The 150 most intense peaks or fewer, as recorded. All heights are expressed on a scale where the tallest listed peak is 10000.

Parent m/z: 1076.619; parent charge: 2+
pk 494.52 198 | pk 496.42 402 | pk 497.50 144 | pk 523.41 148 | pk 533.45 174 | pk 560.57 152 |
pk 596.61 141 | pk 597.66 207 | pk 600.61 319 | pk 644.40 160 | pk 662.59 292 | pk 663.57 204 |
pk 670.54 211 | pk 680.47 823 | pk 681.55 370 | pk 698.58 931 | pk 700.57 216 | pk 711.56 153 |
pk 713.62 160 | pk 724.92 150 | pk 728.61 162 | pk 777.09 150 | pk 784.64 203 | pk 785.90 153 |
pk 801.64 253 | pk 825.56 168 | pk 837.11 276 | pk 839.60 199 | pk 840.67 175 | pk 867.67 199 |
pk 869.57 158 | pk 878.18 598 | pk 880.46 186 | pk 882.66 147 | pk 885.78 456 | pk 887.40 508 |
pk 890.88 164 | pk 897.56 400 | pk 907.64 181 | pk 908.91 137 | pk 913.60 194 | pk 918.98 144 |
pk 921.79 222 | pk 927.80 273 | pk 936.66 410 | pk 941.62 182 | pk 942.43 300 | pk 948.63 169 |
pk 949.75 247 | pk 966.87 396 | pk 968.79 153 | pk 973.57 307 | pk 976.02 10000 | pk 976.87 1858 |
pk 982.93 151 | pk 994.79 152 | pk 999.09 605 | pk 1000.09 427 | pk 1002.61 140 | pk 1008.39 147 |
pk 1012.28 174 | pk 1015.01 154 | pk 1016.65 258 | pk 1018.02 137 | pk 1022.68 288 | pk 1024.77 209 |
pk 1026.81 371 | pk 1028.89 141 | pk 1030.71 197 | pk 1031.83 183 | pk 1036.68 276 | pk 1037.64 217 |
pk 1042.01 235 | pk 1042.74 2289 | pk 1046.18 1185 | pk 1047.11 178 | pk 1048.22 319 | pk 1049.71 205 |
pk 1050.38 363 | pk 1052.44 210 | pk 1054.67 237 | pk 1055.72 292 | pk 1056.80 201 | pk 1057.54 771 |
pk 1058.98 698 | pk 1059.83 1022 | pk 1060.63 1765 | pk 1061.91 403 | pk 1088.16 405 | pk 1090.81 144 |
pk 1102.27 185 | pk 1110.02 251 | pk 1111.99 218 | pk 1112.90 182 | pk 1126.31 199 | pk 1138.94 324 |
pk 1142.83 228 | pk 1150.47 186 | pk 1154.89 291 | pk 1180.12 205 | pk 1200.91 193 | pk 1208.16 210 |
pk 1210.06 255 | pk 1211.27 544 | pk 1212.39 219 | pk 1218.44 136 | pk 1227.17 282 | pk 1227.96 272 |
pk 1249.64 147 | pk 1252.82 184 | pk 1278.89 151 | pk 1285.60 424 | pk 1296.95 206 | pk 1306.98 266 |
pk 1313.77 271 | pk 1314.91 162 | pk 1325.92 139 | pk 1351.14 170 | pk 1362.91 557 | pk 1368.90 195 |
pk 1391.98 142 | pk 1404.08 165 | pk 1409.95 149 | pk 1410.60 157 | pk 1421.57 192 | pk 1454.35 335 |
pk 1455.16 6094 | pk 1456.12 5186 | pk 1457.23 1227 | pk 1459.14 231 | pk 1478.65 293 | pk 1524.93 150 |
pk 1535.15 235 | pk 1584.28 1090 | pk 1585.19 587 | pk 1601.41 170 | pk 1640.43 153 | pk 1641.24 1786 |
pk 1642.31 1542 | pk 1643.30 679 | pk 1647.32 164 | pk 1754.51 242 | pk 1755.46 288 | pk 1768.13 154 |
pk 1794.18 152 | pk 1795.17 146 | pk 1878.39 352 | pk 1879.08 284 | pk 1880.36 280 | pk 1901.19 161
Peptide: TTPVLGEPMDILTALQLVLK
ID confidence: confident, 99%
Modifications: none
Chemical formula: C98H170N22O29S
Theoretical neutral mass: 2151.2225 Da
Intensity explained: 45%
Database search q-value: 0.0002
Protein match: 40S ribosomal protein S12 (SELMODRAFT_271964, D8RNS1)
Protein's organism: Selaginella moellendorffii
Labelled peaks: 600.61 y5, 680.47 b7-H2O, 681.55 b7-H2O isotope, 698.58 b7, 784.64 y7, 885.78 y8, 976.02 y18^2+, 999.09 y9, 1000.09 y9 isotope, 1111.99 y10, 1112.90 y10 isotope, 1154.89 b11, 1210.06 y11-NH3, 1227.17 y11, 1455.16 y13, 1456.12 y13 isotope, 1535.15 b15-H2O, 1584.28 y14, 1585.19 y14 isotope, 1641.24 y15, 1642.31 y15 isotope

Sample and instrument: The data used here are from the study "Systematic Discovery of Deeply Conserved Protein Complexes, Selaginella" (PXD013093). organism=Selaginella moellendorffii. The sample: run type: fraction series; material: green tissue; extract: native protein extract, size exclusion chromatography; fraction: SEC fraction 23. Digestion protease: trypsin. Measured on Orbitrap Fusion Lumos. The fragment scans are low resolution (about ±0.5 m/z).